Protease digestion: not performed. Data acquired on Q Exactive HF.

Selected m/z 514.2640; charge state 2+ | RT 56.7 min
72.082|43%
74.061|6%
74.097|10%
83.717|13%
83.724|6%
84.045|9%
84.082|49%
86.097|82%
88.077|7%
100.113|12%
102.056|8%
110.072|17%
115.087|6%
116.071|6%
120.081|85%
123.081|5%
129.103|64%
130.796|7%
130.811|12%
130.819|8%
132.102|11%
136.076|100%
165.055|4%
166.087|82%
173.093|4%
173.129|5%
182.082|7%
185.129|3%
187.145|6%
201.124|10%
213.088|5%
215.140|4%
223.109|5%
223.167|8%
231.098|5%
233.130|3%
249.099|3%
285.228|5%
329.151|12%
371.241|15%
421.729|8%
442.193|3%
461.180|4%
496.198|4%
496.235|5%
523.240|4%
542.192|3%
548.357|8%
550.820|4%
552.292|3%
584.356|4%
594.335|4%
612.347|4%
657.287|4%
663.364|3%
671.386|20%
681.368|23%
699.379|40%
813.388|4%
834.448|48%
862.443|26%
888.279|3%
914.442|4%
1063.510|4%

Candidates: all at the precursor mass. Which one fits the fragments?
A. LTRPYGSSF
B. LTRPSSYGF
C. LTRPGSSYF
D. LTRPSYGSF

Answer C: LTRPGSSYF.

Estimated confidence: 99%
Fragment assignments:
| m/z | ion |
|---|---|
| 74.06 | Imm-T |
| 86.10 | Imm-L/I |
| 120.08 | Imm-F |
| 136.08 | Imm-Y |
| 166.09 | y1 |
| 187.15 | a2 |
| 215.14 | b2 |
| 329.15 | y2 |
| 371.24 | b3 |
| 584.36 | a6 |
| 594.34 | b6-H2O |
| 612.35 | b6 |
| 657.29 | y6 |
| 671.39 | a7 |
| 681.37 | b7-H2O |
| 699.38 | b7 |
| 813.39 | y7 |
| 834.45 | a8 |
| 862.44 | b8 |
| 914.44 | y8 |